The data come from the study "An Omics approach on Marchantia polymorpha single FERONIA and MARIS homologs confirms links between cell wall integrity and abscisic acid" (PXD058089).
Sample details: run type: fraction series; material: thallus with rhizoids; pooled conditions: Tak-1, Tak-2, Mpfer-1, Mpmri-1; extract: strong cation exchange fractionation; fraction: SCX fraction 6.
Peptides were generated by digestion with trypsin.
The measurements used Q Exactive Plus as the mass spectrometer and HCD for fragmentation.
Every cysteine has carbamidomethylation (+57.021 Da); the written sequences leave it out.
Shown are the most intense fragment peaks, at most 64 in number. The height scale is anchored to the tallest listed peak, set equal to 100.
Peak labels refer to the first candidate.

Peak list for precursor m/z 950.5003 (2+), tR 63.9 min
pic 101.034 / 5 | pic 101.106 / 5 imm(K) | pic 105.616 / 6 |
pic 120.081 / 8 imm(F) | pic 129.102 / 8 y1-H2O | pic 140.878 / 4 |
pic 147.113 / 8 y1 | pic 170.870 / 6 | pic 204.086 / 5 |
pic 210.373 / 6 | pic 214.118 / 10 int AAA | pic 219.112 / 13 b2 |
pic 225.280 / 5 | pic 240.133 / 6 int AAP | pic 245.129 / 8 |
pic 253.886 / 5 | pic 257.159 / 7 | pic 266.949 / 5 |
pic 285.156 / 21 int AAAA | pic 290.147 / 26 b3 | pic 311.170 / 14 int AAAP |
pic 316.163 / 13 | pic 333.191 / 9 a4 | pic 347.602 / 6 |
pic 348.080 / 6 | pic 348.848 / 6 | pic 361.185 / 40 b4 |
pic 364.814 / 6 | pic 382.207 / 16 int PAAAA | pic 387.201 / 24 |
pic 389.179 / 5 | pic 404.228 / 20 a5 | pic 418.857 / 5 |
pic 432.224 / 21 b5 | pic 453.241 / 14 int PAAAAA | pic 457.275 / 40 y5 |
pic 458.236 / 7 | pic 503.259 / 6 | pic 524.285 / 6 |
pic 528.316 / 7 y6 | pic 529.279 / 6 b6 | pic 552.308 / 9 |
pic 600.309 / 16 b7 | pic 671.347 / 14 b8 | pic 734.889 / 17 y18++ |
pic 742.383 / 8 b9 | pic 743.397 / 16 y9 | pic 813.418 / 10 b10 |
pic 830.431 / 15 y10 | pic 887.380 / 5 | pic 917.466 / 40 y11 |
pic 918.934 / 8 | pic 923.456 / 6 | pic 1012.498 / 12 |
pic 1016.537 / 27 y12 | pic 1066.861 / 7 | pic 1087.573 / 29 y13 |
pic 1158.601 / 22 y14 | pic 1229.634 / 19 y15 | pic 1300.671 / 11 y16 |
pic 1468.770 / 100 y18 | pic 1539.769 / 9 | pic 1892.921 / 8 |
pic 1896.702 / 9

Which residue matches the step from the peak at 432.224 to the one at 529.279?
The interval measures 97.055 and matches proline (P), residue mass 97.053.

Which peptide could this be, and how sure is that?
FAAAAPAAAAAVSSGSAAPAAAK
Conf.: confident

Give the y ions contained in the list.
y1, y5, y6, y9, y10, y11, y12, y13, y14, y15, y16 and y18.

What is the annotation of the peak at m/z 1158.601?
m/z 1158.601 is assigned as y14, that is, the last 14 residues (AAVSSGSAAPAAAK), charge 1+.

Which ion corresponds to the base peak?
The identity of the m/z 1468.770 peak is y18: the last 18 residues (PAAAAAVSSGSAAPAAAK), charge 1+.

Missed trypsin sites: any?
It has none.